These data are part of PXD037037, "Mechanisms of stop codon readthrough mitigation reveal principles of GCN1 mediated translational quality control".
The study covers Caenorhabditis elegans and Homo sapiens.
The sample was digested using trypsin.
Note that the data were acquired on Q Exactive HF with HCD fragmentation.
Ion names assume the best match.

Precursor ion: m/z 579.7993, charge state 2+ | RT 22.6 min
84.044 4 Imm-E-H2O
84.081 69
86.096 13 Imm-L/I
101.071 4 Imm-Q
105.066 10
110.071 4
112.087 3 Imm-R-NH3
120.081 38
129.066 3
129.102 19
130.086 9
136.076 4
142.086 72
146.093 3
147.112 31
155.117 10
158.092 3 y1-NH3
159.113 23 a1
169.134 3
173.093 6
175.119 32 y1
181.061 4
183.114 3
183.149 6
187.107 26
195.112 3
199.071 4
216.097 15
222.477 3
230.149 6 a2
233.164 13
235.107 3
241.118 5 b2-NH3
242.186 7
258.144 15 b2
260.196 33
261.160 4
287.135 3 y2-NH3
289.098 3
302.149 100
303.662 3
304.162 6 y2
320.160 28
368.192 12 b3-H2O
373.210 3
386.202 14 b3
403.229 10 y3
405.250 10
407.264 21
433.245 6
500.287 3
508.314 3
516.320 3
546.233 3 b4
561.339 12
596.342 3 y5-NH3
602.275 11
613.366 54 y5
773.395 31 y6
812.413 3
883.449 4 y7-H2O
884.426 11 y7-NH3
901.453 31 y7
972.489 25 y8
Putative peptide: K[+58.0055]AQC[+57.0215]PIVER
Confidence: 0.75